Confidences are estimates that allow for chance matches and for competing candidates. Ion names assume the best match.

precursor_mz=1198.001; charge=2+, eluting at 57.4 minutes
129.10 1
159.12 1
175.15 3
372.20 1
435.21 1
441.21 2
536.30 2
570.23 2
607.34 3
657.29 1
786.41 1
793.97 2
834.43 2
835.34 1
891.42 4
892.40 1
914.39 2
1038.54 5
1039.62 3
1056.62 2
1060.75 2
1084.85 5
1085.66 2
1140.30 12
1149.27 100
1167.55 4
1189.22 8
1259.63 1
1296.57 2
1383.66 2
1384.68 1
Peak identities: y1 at 175.15, y3 at 435.21, y4 at 536.30, y5 at 607.34, y8 at 834.43, y9 at 891.42, y10 at 1038.54, y11 at 1167.55, y13 at 1383.66, b3 at 372.20, y20-H3PO4^2+ at 1084.85, b4-H3PO4 at 441.21, b5-H3PO4 at 570.23, b6-H3PO4 at 657.29, b7-H3PO4 at 786.41, b8-H3PO4 at 914.39, b11-H3PO4 at 1259.63, prec-H3PO4^2+ at 1149.27, prec-H2O^2+ at 1189.22, imm(W) at 159.12, y8 M+1 at 835.34, y9 M+1 at 892.40, y10 M+1 at 1039.62, y13 M+1 at 1384.68
Proposed peptides:
* KGWS[+79.9663]ESEQSEEFGGGIATMER	about even, 55%
* KGWSES[+79.9663]EQSEEFGGGIATMER	about even, 40%
The site of the modification is ambiguous.
Organism: Mus musculus

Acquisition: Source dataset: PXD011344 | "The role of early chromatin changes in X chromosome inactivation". Origin (species): Mus musculus. Sample conditions: strain: TX1072 female embryonic stem cell line or derived clone; material: embryonic stem cell nuclear extract; extract: anti-FLAG immunoprecipitation, on-bead digest. For digestion, trypsin was used. Fragmentation was carried out by HCD, with Orbitrap Fusion as the instrument. Fragment m/z values are accurate only to about 0.5.